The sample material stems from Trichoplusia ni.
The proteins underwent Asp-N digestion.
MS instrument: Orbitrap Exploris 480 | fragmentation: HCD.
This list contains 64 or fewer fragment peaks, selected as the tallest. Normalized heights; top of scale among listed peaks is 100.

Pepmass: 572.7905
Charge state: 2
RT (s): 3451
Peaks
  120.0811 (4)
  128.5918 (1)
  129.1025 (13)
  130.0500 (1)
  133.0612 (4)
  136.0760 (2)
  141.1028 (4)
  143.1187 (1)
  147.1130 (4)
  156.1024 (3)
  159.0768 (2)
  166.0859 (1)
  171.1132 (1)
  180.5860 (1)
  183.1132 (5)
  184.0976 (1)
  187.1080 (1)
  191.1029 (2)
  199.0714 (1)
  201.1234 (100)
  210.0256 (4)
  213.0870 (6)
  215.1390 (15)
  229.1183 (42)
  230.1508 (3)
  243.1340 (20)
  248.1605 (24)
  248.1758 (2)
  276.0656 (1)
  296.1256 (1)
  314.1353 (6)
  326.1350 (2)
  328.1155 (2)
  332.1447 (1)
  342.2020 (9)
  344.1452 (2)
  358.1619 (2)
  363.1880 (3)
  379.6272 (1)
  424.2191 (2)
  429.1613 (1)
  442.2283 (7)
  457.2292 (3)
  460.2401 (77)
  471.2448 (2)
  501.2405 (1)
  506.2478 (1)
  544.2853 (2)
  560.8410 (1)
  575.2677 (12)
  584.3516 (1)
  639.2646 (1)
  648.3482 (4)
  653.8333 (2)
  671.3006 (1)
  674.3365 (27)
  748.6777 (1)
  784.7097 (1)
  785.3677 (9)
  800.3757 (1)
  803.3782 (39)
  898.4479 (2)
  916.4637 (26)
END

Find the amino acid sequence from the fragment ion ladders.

Since the precursor at m/z 572.7905 has charge 2+, its neutral mass is 1143.566 Da.

y ions: C-terminus first, starting mass water plus a proton (19.018):
y1 147.1130: +128.0952 = K
y2 248.1605: +101.0475 = T
y3 363.1880: +115.0275 = D
y4 460.2401: +97.0521 = P
y5 575.2677: +115.0276 = D
y6 674.3365: +99.0688 = V
y7 803.3782: +129.0417 = E
y8 916.4637: +113.0855 = L/I
Subtracting the last y ion from MH+: 228.11 = possibly D + L/I, or E + V, or M + P (order not shown)

b series, reading in from the N-terminus, initial value a proton (1.007):
b2 229.1183: +228.1110 = possibly D + L/I, or E + V, or M + P (order not shown)
b3 342.2020: +113.0837 = L/I
b4 471.2448: +129.0428 = E

What the steps support is (228.1110 Da)LEVDPDTK; they leave the rest open. Read L as L or I.

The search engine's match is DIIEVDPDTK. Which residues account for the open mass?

228.1110: DI, 228.111 by calculation
Total: 1143.566 Da calculated, 1143.566 Da from the precursor.

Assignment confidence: 0.99
Peak assignments:
* 201.1234 = a2
* 460.2401 = y4
* 229.1183 = b2
* 803.3782 = y7
* 674.3365 = y6
* 916.4637 = y8
* 248.1605 = y2
* 243.1340 = int IE
* 215.1390 = int IE-CO
* 129.1025 = y1-H2O
* 575.2677 = y5
* 342.2020 = b3
* 785.3677 = y7-H2O
* 442.2283 = y4-H2O
* 314.1353 = int PDT
* 213.0870 = int DP
* 147.1130 = y1
* 363.1880 = y3
* 230.1508 = y2-H2O
* 457.2292 = int IEVD
* 344.1452 = int EVD
* 471.2448 = b4
* 898.4479 = y8-H2O
* 328.1155 = int DPD
* 326.1350 = int EVD-H2O
* 429.1613 = int DPDT
* 296.1256 = int PDT-H2O